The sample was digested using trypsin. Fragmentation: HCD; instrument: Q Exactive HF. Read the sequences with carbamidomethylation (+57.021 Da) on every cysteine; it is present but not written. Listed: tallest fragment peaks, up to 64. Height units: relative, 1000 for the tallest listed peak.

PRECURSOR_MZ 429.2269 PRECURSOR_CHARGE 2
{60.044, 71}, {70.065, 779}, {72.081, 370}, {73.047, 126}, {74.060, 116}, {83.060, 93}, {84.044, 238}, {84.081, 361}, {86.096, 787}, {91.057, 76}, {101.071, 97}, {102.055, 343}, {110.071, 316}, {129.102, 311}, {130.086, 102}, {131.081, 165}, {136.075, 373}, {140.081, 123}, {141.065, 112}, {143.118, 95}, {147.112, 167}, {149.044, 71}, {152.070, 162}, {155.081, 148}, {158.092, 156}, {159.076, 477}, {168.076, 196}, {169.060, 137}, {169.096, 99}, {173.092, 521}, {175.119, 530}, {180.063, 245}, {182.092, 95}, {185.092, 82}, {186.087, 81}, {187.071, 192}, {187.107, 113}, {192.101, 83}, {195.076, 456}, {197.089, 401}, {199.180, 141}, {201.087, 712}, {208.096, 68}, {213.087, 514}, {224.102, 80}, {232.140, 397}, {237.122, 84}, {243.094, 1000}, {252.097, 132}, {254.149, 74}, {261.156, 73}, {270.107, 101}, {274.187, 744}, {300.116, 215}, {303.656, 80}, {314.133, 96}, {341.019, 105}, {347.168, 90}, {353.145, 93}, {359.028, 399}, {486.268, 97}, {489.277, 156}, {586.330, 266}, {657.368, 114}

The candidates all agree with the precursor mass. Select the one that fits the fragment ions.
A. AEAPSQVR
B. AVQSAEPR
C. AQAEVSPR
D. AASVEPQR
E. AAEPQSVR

A

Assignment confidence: near certain, 99%
Ions assigned:
  60.044 imm(S)
  70.065 imm(P)
  72.081 imm(V)
  84.044 imm(E-18)
  101.071 imm(Q)
  102.055 imm(E)
  158.092 y1-17
  173.092 a2
  175.119 y1
  201.087 b2
  274.187 y2
  489.277 y4
  586.330 y5
  657.368 y6